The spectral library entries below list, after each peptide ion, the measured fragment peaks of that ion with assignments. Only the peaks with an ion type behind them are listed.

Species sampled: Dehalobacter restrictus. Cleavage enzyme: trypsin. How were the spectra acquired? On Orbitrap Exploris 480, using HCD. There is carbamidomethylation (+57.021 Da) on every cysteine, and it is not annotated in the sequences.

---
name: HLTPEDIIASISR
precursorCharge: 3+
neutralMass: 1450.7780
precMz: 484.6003
mz: [110.071,157.133,158.092,159.077,173.128,175.119,185.129,201.124,215.139,223.156,245.125,251.151,262.151,342.130,347.163,352.198,358.208,375.235,443.177,445.238,455.213,462.267,515.294,533.304,578.294,628.376,646.388,675.309,693.320,759.472,778.409,788.394,806.404]
rel: [7,5,3,2,4,13,5,7,2,6,9,20,6,7,2,23,2,8,5,2,2,43,7,100,7,3,37,9,59,2,8,9,32]
ann: ["H immonium","internal IA-CO","y1-NH3","internal AS","internal SI-CO","y1","internal IA","internal SI","internal LT","a2","y2-NH3","b2","y2","internal PED","b6++","b3","y3-NH3","y3","internal TPED","y4-NH3","internal PEDI","y4","y5-H2O","y5","b5","y6-H2O","y6","b6-H2O","b6","y7","a7","b7-H2O","b7"]
ID confidence: very high, 99%

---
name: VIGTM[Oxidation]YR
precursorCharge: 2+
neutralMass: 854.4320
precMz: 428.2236
mz: [112.087,136.076,158.092,175.119,185.165,213.160,313.142,338.183,579.288,586.262,625.273,643.282,692.372,756.366]
rel: [4,10,6,26,98,12,3,4,100,5,5,61,18,10]
ann: ["R-NH3 immonium","Y immonium","y1-NH3","y1","a2","b2","y5-H2O++","y2","y5-CH4SO","y4","y5-H2O","y5","y6-CH4SO","y6"]
ID confidence: very high, 99%

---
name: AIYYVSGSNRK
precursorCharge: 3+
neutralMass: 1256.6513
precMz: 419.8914
mz: [112.087,129.102,130.086,136.076,147.113,157.133,159.113,185.128,187.108,235.144,249.160,263.139,277.154,281.159,299.139,324.675,327.134,348.192,374.209,426.201,455.740,504.288,537.273,544.285,561.309,592.309,630.330,631.316,648.342,729.402,730.384,747.410,910.474]
rel: [1,8,3,100,5,88,3,17,2,18,3,4,3,2,67,10,27,2,10,2,8,2,4,3,20,10,4,5,84,3,4,58,12]
ann: ["R-NH3 immonium","y1-H2O","y1-NH3","Y immonium","y1","a2","internal VS-CO","b2","internal VS","internal YV-CO","internal IY-CO","internal YV","internal IY","y5++","internal YY-CO","y6++","internal YY","b3","y7++","internal YYV","y8++","y4","y9++","y5-NH3","y5","b5-H2O","y6-H2O","y6-NH3","y6","y7-H2O","y7-NH3","y7","y8"]
ID confidence: very high, 99%